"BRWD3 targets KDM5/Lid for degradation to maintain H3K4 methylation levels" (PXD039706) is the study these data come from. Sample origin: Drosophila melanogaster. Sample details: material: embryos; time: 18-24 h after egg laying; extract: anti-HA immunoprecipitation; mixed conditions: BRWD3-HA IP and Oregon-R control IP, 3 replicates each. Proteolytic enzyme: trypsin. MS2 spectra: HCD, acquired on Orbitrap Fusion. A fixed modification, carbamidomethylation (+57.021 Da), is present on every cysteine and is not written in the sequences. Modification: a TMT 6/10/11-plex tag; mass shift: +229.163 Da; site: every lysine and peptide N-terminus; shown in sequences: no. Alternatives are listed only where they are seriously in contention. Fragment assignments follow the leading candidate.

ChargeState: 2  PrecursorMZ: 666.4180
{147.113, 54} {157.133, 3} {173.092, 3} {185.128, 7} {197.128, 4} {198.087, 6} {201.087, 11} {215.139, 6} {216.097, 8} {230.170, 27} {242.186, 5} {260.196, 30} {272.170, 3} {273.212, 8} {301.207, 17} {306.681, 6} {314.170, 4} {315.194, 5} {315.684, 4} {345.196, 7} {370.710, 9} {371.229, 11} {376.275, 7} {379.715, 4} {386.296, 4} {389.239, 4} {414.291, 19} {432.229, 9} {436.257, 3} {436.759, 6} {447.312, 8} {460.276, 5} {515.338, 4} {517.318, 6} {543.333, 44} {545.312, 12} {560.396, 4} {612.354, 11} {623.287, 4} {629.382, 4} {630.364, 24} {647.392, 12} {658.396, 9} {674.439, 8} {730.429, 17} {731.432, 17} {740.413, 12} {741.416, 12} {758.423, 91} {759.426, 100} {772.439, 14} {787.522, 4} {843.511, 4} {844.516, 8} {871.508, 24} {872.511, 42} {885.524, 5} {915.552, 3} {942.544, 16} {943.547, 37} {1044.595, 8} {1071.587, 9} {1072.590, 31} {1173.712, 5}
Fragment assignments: {"376.275": "y1 +K", "447.312": "y2 +A", "560.396": "y3 +I", "674.439": "y4 +N", "787.522": "y5 +I", "345.196": "b1 +D", "432.229": "b2 +S", "545.312": "b3 +L", "658.396": "b4 +I", "772.439": "b5 +N", "885.524": "b6 +I", "517.318": "a3", "230.170": "intact tag"}
Best hit: DSLINIAK (probable, 90%)
Mods: only the fixed ones
Elemental formula: C54[13C]8H108N12[15N]2O17
Calculated monoisotopic mass: 1330.8226 Da
Intensity explained: 13%
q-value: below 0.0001
Protein match: T-complex protein 1 subunit alpha (CCT1, P12613)
Protein's organism: Drosophila melanogaster